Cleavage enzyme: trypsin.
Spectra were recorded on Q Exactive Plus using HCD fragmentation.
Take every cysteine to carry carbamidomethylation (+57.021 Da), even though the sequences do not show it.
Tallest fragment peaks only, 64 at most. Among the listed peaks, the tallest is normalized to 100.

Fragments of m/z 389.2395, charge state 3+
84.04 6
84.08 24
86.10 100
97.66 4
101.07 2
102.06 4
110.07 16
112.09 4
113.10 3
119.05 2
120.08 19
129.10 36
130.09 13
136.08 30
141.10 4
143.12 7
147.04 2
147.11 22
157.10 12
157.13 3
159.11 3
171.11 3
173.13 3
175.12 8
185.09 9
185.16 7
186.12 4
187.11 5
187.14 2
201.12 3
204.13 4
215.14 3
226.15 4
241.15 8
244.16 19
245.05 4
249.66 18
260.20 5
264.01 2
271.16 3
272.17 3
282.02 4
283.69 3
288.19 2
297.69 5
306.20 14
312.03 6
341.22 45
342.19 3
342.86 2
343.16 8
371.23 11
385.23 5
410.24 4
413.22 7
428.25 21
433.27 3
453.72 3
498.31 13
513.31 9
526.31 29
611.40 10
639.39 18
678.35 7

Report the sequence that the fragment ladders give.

A neutral mass of 1164.697 Da follows from the precursor at m/z 389.2395 with charge 3+.

With water plus a proton (19.018) as the starting point, the y ladder from the C-terminus reads:
y1 147.11: +128.09 = K
y2 244.16: +97.05 = P
y3 341.22: +97.06 = P
y4 428.25: +87.03 = S
Delta (MH+ - last y): 737.45 = a gap (residues unknown)

Series: b; read from: N-terminus; start: a proton (1.007):
b ion 342.19: +341.18 = a gap (residues unknown)
b ion 413.22: +71.03 = A
b ion 526.31: +113.09 = L/I
b ion 639.39: +113.08 = L/I

Joining the ladders at b 639.39 and y 428.25: 99.07 = V

Together the steps give [gap 341.18]ALLVSPPK, with each open stretch written as its mass. Read L as L or I.

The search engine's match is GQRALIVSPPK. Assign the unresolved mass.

341.18: GQR, 341.181 by calculation
The peptide's calculated mass is 1164.698 Da.

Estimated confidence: confident
Peaks accounted for: 84.04 imm(Q-NH3) | 84.08 imm(K-NH3) | 86.10 imm(L/I) | 101.07 imm(Q) | 112.09 imm(R-NH3) | 129.10 y(1)-H2O | 130.09 y(1)-NH3 | 147.11 y(1) | 157.10 SP-CO internal | 159.11 VS-CO internal | 171.11 y(3)++ | 185.09 SP internal | 187.11 VS internal | 226.15 y(2)-H2O | 244.16 y(2) | 341.22 y(3) | 342.19 b(3) | 385.23 a(4) | 410.24 y(4)-H2O | 413.22 b(4) | 428.25 y(4) | 498.31 a(5) | 526.31 b(5) | 611.40 a(6) | 639.39 b(6)